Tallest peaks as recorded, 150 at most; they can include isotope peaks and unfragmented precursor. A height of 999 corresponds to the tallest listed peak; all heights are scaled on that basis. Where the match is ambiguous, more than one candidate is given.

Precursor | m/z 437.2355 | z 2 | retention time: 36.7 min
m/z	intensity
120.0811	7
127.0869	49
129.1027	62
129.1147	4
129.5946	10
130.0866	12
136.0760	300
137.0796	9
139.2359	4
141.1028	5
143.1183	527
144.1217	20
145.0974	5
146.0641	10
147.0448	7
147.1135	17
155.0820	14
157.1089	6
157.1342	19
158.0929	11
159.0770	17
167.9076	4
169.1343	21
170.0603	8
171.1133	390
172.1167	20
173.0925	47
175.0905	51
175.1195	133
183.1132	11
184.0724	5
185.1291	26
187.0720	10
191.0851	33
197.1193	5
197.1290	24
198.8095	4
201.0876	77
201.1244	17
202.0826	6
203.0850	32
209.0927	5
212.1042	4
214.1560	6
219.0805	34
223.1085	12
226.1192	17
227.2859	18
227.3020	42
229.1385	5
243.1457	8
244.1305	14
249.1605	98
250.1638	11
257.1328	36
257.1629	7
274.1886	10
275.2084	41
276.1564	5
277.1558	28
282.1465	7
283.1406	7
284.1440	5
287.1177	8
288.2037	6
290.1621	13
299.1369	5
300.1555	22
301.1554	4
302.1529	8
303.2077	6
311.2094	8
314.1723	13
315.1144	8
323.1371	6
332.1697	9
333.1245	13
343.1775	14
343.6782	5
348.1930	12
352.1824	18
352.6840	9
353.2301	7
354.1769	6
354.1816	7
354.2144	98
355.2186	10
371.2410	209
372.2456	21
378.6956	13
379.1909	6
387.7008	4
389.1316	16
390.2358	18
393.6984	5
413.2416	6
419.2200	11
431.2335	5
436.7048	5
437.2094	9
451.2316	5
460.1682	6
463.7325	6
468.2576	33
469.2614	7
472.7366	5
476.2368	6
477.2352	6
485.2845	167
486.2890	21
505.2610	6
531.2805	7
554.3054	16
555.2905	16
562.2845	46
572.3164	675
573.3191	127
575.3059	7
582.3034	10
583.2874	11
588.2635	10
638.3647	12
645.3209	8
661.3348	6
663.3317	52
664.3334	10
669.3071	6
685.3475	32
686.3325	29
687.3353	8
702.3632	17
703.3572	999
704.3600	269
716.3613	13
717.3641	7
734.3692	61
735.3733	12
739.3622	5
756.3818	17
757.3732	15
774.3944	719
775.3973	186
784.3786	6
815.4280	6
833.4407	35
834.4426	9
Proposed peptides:
* VAMSNPVR (confidence 99%)
Modifications: none; Intensity explained: 75%; Cleavages seen: 7 of 7; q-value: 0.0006; Precursor neutral mass: 872.456 Da
Explained peaks: 129.1147 [immonium R], 143.1183 [a2], 144.1217 [a2 M+1], 157.1089 [y1-H2O], 158.0929 [y1-NH3], 169.1343 [int. PV-CO], 171.1133 [b2], 172.1167 [b2 M+1], 175.0905 [int. AM-CO], 175.1195 [y1], 184.0724 [int. SN-H2O], 191.0851 [int. MS-CO], 197.1290 [int. PV], 202.0826 [int. SN], 203.0850 [int. AM], 212.1042 [int. NP], 219.0805 [int. MS], 243.1457 [y4++], 257.1629 [y2-NH3], 274.1886 [y2], 299.1369 [int. SNP], 302.1529 [b3], 315.1144 [int. MSN-H2O], 333.1245 [int. MSN], 343.1775 [y6-H2O++], 343.6782 [y6-H2O++ M+1], 352.1824 [y6++], 352.6840 [y6++ M+1], 353.2301 [y3-H2O], 354.2144 [y3-NH3], 355.2186 [y3-NH3 M+1], 371.2410 [y3], 372.2456 [y3 M+1], 378.6956 [y7-H2O++], 379.1909 [y7-NH3++], 387.7008 [y7++], 468.2576 [y4-NH3], 469.2614 [y4-NH3 M+1], 485.2845 [y4], 486.2890 [y4 M+1], 554.3054 [y5-H2O], 555.2905 [y5-NH3], 572.3164 [y5], 573.3191 [y5 M+1], 685.3475 [y6-H2O], 686.3325 [y6-NH3], 687.3353 [y6-NH3 M+1], 703.3572 [y6], 704.3600 [y6 M+1], 756.3818 [y7-H2O], 757.3732 [y7-NH3], 774.3944 [y7], 775.3973 [y7 M+1]

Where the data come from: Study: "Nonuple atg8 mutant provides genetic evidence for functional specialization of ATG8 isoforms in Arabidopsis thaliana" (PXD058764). Organism of origin: Arabidopsis thaliana. Seedlings in ½ MS or nitrogen-free ½ MS overnight, 50 µM biotin 1 h; streptavidin pull-down, on-bead trypsin digestion; nanoLC C18 120 min gradient, Orbitrap Exploris 480 DDA with FAIMS (CV −45/−60/−75 V). Conditions of this sample: strain: Col-0; material: seedlings, 7-day-old; extract: streptavidin pull-down of biotinylated proteins, on-bead trypsin digest. Digestion of the proteins employed trypsin. Spectra from Orbitrap Exploris 480, fragmentation method HCD.